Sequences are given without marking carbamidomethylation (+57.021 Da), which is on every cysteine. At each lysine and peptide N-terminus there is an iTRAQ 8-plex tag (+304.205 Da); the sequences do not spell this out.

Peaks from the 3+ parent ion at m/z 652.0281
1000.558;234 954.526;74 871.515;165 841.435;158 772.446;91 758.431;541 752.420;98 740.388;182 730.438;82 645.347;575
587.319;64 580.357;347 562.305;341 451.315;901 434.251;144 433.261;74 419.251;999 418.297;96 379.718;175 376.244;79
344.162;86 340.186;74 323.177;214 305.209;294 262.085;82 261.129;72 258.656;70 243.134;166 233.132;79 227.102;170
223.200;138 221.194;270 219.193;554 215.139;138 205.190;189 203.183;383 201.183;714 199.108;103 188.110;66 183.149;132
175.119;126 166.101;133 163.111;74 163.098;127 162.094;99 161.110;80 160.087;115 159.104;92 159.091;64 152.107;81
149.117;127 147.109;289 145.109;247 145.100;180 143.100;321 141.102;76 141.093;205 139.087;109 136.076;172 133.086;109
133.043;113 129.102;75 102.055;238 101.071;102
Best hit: NPELLELTCEK
Match confidence: 99%
Other candidates: -
Elemental formula: C71[13C]14H144N20[15N]2O27S
Bonds covered: 9 of 10
Taxon: Microcystis aeruginosa
Observed mass: 1953.062 Da
Specificity: one end was not made by the enzyme
Residues the ladder does not order: P2-E3
Marked peaks:
* 419.25 = b(1)
* 451.32 = y(1)
* 645.35 = b(3)
* 758.43 = b(4)
* 580.36 = y(2)
* 305.21 = whole tag
* 102.06 = imm E
* 1000.56 = b(6)
* 740.39 = y(3)
* 871.52 = b(5)
* 841.44 = y(4)
* 133.04 = imm C(cam)
* 730.44 = a(4)
* 954.53 = y(5)
* 340.19 = internal PEL

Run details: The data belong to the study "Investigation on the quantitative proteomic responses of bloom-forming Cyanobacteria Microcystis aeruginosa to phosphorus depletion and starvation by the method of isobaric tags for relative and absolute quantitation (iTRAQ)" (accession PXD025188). Sample: Microcystis aeruginosa. Conditions of this sample: strain: FACHB-905; material: cells; medium: BG-11 with varied phosphorus; time: 7 days; mixed conditions: phosphorus 5.4 mg/L (2 replicates), 0.054 mg/L (3 replicates), 0 mg/L (3 replicates); fraction: SCX fraction 6. Proteolysis was carried out with trypsin. Spectra from Q Exactive HF, fragmentation method HCD.